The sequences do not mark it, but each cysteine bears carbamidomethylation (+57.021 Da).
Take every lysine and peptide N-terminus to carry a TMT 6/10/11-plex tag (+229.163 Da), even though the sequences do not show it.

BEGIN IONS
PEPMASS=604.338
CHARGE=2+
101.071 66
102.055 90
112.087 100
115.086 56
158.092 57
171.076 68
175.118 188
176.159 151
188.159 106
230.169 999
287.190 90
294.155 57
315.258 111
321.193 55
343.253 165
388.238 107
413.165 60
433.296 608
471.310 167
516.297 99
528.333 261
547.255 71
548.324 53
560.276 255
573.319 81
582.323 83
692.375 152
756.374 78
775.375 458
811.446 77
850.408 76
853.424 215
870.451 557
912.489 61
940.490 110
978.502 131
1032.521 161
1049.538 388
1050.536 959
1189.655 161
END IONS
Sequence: GTQGSDGK
Est. probability: 0.99
Calculated mass: 1206.6610 Da
Matched intensity: 35%
Backbone bonds with an ion: 6 of 7
Protein's organism: Nematostella vectensis
Measured neutral mass: 1206.661 Da
Ion assignments: Q immonium at 101.07; tag ion at 230.17; b1 at 287.19; b2 at 388.24; y2 at 433.30; b3 at 516.30; y3 at 548.32; b4 at 573.32; y5 at 692.38; b6 at 775.38

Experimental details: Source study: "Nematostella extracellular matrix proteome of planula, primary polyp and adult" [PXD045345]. This one is from Nematostella vectensis. Conditions of this sample: material: decellularized mesoglea (extracellular matrix). Proteolysis was carried out with trypsin. Measured on Q Exactive.